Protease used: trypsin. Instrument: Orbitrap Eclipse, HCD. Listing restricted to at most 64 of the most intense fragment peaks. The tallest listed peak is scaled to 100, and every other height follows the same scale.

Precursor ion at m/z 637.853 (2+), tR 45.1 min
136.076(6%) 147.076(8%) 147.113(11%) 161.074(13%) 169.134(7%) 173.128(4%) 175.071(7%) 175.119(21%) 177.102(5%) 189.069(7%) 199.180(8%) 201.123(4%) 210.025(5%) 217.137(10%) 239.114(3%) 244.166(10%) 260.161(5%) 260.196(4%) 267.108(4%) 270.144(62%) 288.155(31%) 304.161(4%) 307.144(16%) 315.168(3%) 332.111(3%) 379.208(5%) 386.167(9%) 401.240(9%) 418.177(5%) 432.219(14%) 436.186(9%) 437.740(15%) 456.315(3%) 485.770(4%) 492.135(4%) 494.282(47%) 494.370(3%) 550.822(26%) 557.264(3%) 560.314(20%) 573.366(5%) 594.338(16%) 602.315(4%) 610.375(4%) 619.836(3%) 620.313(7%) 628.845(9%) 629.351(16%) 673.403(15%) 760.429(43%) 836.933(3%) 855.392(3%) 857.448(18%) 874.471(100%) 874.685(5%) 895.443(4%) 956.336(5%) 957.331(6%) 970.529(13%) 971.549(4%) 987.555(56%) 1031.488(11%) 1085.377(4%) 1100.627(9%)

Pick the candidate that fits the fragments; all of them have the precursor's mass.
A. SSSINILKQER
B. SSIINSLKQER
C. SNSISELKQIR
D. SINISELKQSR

Answer: B, SSIINSLKQER. Ion types: b and y; matched: 11 for A, 17 for B, 2 for C and 5 for D.

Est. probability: 99%
Fragment annotation: y_1 175.119, y_2 304.161, y_3 432.219, y_4 560.314, y_5 673.403, y_6 760.429, y_7 874.471, y_7++ 437.740, y_8 987.555, y_8++ 494.282, y_9++ 550.822, y_10++ 594.338, b_2 175.071, b_3 288.155, b_4 401.240, b_6 602.315, b_9 971.549, y_7-NH3 857.448, y_8-NH3 970.529, y_8-NH3++ 485.770, b_3-H2O 270.144, a_2 147.076, a_3 260.161, parent-H2O++ 628.845, internal-SI-CO 173.128, internal-SI 201.123, internal-INS 315.168